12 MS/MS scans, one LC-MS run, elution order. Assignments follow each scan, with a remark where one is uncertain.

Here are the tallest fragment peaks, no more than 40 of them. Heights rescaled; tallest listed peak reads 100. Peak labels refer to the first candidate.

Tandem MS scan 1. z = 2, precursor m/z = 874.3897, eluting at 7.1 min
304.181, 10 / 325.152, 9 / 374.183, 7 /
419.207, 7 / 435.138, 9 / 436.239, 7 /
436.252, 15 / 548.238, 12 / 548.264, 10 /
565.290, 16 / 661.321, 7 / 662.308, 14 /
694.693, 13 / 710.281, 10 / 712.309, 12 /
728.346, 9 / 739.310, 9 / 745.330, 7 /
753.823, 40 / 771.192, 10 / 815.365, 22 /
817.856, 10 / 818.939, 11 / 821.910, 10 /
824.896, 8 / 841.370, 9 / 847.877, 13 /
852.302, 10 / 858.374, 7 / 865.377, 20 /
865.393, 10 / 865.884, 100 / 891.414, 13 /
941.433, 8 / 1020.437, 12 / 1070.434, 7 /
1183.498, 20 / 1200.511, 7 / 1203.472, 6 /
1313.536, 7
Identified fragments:
b3-NH3 419.207
b3 436.239
y4 548.238
y5 661.321
b5 728.346
y11++ 753.823
prec-H2O++ 865.393
prec-NH3++ 865.884
y7 891.414
y8 1020.437
b8-NH3 1070.434
y9 1183.498
Suggested sequence: QLH(cam)EYETELEDER, 65% / another sequence or form, 35%

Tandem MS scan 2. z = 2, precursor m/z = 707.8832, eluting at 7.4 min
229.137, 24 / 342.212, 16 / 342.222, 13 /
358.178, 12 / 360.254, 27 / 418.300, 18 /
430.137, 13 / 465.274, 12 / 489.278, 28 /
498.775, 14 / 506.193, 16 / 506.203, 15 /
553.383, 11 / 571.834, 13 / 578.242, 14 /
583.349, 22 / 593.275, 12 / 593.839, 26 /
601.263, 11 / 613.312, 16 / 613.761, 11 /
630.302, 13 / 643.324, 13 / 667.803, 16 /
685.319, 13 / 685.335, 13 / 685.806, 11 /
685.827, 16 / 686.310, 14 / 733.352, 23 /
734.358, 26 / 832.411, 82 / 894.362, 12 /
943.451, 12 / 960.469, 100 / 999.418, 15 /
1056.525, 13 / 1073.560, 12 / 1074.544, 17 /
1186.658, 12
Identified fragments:
y5-H2O++ 358.178
y3 489.278
b5 583.349
y5 733.352
y6 832.411
y7-NH3 943.451
y7 960.469
y8-NH3 1056.525
y8 1073.560
y9 1186.658
Suggested sequence: EVLLQVEDE(cam)RK, 65% / another sequence or form, 35%

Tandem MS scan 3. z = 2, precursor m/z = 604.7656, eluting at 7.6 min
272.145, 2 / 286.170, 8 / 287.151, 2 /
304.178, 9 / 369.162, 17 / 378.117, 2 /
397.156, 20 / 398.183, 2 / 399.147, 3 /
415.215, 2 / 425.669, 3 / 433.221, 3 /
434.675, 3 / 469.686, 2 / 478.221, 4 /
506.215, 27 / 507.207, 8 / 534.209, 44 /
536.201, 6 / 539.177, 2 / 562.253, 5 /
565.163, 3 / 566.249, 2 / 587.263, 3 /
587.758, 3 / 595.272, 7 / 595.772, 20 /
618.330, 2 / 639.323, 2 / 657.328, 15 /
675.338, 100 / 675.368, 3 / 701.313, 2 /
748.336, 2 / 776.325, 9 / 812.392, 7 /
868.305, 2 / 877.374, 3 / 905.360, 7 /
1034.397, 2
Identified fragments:
y4 562.253
b6 776.325
a7 877.374
b7 905.360
b8 1034.397
Suggested sequence: (cam)-FQEGQEEER, 35% / another sequence or form, 65%

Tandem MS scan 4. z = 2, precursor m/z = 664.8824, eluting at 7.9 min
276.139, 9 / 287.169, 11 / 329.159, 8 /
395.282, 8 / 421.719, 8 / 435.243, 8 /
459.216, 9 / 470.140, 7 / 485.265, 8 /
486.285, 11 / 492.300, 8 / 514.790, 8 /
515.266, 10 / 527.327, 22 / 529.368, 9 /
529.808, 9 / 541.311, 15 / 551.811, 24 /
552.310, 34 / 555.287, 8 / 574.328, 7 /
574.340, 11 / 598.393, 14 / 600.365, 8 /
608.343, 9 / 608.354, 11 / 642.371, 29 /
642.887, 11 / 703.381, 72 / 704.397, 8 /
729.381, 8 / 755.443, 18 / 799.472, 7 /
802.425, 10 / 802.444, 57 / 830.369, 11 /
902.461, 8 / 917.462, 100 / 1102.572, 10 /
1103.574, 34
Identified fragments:
b4 527.327
y5 574.328
y10++ 608.343
y6 703.381
b6 755.443
y7 802.444
y8 917.462
y9 1102.572
Suggested sequence: LLK(cam)DVEALSQR, 50% / (cam)-LLKDVEALSQR, 20% / another sequence or form, 30%

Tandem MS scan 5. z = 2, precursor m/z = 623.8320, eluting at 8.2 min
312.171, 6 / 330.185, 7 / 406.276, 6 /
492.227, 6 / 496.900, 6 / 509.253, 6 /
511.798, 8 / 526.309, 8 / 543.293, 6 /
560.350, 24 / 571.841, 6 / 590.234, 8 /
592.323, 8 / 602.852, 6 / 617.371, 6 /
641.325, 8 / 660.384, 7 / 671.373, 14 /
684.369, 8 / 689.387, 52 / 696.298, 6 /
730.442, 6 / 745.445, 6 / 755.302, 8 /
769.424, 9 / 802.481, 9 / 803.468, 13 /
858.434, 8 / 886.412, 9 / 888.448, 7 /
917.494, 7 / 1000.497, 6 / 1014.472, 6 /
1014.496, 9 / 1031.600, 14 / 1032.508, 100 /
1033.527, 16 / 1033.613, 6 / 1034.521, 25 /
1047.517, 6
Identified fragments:
y4 560.350
y5-H2O 671.373
y5 689.387
y6 802.481
y7 917.494
y8-H2O 1014.496
y8 1032.508
Suggested sequence: TIDDLED(cam)KLK, 45% / TIDDLEDK(cam)LK, 20% / another sequence or form, 35%

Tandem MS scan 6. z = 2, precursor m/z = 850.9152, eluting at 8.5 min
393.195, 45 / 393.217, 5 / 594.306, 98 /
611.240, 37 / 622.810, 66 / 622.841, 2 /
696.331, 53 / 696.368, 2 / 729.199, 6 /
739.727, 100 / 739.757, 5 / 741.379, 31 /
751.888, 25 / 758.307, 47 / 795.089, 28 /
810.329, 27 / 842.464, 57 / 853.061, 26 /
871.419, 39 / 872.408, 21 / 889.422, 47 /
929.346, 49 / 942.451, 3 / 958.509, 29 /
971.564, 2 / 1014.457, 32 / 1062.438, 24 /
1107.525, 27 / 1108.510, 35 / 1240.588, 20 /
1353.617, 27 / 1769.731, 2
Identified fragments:
b5 594.306
y11++ 622.810
b6 741.379
y8-H2O 871.419
y8-NH3 872.408
y8 889.422
y9-H2O 942.451
y10 1107.525
b12 1353.617
Suggested sequence: (cam)-ASQLHFAPEDSLNSK, 25% / another sequence or form, 75%

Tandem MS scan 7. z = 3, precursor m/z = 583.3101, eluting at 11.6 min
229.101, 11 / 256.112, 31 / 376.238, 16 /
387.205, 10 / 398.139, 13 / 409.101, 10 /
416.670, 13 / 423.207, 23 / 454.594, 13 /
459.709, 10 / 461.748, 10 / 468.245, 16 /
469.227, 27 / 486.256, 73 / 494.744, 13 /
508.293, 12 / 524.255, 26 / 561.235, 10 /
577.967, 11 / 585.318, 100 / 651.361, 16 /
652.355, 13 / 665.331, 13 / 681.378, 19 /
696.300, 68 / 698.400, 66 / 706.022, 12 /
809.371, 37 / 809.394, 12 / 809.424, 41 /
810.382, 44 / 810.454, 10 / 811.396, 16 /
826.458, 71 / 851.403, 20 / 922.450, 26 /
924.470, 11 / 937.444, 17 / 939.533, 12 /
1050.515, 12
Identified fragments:
y4-NH3 469.227
b4 524.255
y5 585.318
y12++ 681.378
b6 696.300
y6 698.400
b7 809.371
y7-NH3 809.424
y7 826.458
b8 922.450
y8 939.533
b9 1050.515
Suggested sequence: (cam)-DTLHGDIIQLVHSSR, 50% / D(cam)TLHGDIIQLVHSSR, 15% / another sequence or form, 35%

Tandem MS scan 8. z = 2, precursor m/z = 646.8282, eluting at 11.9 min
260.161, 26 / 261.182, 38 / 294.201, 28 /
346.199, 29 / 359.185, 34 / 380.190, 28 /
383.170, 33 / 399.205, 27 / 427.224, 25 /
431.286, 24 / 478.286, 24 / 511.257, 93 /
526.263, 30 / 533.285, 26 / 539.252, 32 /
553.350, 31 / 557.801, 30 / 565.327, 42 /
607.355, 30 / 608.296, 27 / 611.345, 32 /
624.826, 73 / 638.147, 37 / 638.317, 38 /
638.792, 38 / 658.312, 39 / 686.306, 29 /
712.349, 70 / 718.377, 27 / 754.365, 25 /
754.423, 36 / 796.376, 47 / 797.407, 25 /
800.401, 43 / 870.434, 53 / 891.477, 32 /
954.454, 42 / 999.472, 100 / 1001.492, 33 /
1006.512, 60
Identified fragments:
b4 539.252
y5 607.355
prec-NH3++ 638.317
a5 658.312
b5 686.306
y6 754.423
b7 870.434
y7 891.477
b8 999.472
Suggested sequence: M(cam)VNHFIAEFK, 40% / (cam)-MVNHFIAEFK, 20% / another sequence or form, 40%

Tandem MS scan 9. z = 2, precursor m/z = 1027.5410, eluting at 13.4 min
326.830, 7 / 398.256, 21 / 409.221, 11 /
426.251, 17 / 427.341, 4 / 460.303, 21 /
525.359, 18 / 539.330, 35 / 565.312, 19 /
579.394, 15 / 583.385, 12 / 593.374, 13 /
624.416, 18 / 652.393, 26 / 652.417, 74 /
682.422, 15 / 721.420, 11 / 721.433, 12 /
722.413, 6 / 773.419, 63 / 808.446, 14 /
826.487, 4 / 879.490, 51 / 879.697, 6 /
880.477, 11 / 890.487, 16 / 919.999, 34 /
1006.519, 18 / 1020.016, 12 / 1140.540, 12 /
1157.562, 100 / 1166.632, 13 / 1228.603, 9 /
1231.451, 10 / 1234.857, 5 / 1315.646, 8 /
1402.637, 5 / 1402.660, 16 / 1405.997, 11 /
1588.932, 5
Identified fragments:
b6 652.393
b7-H2O 721.420
y7 773.419
b8-H2O 808.446
b9-H2O 879.490
y18++ 919.999
y11-NH3 1140.540
y11 1157.562
b12 1166.632
y12 1228.603
y13 1315.646
y14 1402.660
Suggested sequence: (cam)-ASPLLLSSAPATDPTDAITR, 25% / another sequence or form, 75%

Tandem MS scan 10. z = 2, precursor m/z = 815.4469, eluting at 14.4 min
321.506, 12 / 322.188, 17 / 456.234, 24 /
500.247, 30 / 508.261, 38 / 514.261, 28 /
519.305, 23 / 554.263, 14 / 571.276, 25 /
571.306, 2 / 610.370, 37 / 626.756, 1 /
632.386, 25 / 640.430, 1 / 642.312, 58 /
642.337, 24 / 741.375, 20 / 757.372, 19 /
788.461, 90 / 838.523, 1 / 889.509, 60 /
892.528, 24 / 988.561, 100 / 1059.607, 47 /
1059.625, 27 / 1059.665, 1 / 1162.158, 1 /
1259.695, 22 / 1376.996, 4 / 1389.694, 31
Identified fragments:
b5 571.276
b6 642.312
b7 741.375
y8 788.461
y9 889.509
y10 988.561
y11 1059.625
y13 1259.695
Suggested sequence: (cam)-ALEEAAVTGVLSLSGR, 30% / another sequence or form, 70%

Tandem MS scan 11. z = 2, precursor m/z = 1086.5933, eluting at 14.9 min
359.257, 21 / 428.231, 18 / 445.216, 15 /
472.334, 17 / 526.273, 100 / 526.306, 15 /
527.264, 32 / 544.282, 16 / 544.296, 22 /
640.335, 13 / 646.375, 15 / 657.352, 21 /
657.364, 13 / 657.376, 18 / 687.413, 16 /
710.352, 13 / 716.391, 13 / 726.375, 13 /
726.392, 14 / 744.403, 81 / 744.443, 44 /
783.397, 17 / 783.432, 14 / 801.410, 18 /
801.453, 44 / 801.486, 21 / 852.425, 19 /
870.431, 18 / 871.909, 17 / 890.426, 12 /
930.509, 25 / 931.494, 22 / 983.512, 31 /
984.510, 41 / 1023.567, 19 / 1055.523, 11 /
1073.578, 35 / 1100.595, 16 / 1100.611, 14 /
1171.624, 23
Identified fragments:
b6 544.282
b7 657.352
y6 687.413
a8 716.391
b8-H2O 726.375
b8 744.403
y7 744.443
b9-H2O 783.397
y8-H2O 783.432
b9 801.410
y8 801.453
b10-H2O 870.431
y9 930.509
b11-H2O 983.512
y11 1100.611
y12 1171.624
Suggested sequence: (cam)-AGSATVLSGSIAGLEGGSQLALR, 35% / another sequence or form, 65%

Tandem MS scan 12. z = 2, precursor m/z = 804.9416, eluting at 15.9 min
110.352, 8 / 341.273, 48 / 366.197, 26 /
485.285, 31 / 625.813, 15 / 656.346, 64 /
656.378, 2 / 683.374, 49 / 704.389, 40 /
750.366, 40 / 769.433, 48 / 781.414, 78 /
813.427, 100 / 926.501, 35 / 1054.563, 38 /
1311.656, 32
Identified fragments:
y11++ 656.346
b7 683.374
y13++ 769.433
y6 813.427
y7 926.501
y8 1054.563
y11 1311.656
Suggested sequence: ALLADAQIMLDH(cam)LK, 25% / ALLADAQIMLD(cam)HLK, 10% / another sequence or form, 65%

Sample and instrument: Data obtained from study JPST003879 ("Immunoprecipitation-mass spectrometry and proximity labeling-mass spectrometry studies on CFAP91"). This one is from Mus musculus. The study asks which proteins interact with or lie close to the radial spoke 3 protein CFAP91 in mouse testis and sperm. Testis lysates from wild-type mice and from Cfap91 knockout mice rescued with a CFAP91-BioID2-3xFLAG transgene were immunoprecipitated with anti-FLAG. Sperm from the same genotypes were biotin-labelled and streptavidin pull-downs were analysed by LC-MS/MS. Sample conditions: method: nanoLC-MS/MS, timsTOF Pro. The protease here was trypsin.